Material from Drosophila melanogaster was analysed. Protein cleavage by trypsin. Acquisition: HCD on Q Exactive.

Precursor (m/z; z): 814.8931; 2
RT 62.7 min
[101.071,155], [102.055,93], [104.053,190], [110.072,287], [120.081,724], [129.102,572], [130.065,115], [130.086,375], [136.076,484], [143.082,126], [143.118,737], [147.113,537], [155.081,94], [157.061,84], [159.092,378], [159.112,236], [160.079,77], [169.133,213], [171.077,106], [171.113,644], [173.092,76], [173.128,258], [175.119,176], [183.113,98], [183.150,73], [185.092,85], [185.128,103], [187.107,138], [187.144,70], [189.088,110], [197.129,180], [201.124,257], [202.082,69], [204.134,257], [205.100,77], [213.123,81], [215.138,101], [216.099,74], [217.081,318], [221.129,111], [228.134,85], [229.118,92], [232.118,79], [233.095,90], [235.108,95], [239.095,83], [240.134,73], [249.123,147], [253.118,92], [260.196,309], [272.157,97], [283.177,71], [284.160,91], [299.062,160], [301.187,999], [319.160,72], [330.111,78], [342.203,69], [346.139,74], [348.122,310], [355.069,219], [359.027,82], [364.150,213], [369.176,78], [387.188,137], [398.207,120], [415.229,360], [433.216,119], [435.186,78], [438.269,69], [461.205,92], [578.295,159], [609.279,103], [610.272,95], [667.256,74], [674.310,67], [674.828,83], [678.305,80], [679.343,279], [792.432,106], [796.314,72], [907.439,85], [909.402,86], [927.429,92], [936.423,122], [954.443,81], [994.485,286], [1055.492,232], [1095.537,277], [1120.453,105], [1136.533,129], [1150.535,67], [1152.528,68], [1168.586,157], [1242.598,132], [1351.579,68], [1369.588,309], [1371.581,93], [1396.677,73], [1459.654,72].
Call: AVTDFTSDITYNPGK 0.99
Chemical formula: C72H109N17O26 | Monoisotopic mass: 1627.7730 Da | Backbone bonds with an ion: 13 of 14 | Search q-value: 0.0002 | Measured neutral mass: 1627.772 Da
Peak labels:
147.113	y1
204.134	y2
301.187	y3
415.229	y4
578.295	y5
679.343	y6
792.432	y7
907.439	y8
994.485	y9
1095.537	y10
1242.598	y11
171.113	b2
272.157	b3
387.188	b4
129.102	y1-H2O
130.086	y1-NH3
187.107	y2-NH3
283.177	y3-H2O
284.160	y3-NH3
398.207	y4-NH3
369.176	b4-H2O
143.118	a2
155.081	internal-PG
171.077	internal-TS-H2O
173.128	internal-VT-CO
183.113	internal-VT-H2O
187.144	internal-IT-CO
189.088	internal-TS
197.129	internal-IT-H2O
201.124	internal-VT
215.138	internal-IT
217.081	internal-TD
221.129	internal-FT-CO
229.118	internal-DI
249.123	internal-FT
346.139	internal-TDF-H2O
364.150	internal-TDF
120.081	F immonium
136.076	Y immonium